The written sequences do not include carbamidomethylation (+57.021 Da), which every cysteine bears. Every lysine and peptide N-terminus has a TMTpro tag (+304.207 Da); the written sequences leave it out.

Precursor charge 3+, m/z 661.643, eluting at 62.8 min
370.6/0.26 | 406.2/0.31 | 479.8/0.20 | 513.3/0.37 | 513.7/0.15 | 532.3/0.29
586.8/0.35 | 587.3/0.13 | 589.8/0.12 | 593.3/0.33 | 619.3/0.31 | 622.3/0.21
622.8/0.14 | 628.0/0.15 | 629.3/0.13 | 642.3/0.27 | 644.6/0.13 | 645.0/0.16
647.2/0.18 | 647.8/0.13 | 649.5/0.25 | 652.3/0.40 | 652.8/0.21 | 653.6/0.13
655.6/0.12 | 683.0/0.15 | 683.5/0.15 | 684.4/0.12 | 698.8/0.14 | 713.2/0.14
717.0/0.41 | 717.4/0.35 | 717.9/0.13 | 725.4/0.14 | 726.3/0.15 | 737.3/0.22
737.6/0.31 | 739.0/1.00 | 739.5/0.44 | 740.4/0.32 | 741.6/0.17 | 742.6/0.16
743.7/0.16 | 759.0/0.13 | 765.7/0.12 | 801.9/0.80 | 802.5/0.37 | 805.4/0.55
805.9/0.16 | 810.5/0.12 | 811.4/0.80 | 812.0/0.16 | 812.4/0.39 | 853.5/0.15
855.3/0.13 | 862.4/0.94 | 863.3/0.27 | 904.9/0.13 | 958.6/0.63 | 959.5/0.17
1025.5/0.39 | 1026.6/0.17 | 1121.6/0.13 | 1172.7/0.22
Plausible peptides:
* CQFAFYGGESGYHR	almost certain, 99%
Modified residues: only the fixed ones | Monoisotopic mass: 1981.9066 Da | Explained intensity: 41% | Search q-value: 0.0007 | Protein: Choline transporter-like protein (SLC44A2, F6RT54) | Residues: 427-440 | Protein's organism: Macaca mulatta | Neutral mass: 1981.907 Da | Stretches of unproven order: C1-Q2, G8-E9, G11-H13
Matched peaks:
532.3: y4
619.3: y5 +S
805.4: y7 +GE
862.4: y8 +G
1025.5: y9 +Y
513.3: y9++
1172.7: y10 +F
586.8: y10++
622.3: y11++ +A
593.3: b2 +CQ
811.4: b4 +FA
958.6: b5 +F
1121.6: b6 +Y
589.8: b7++ +G
683.0: b9++ +GE
726.3: b10++ +S
904.9: b13++ +GYH
717.4: b10-H2O++
863.3: y8 iso1
959.5: b5 iso1
1026.6: y9 iso1

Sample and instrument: The biological material was derived from Macaca mulatta. Sample details: run type: fraction series; material: seminal fluid; mixed conditions: pre-THC, moderate THC, heavy THC and post-discontinuation samples plus pooled reference. Proteolysis was carried out with trypsin. Data were collected on Orbitrap Fusion. Fragment tolerance: 0.5 m/z.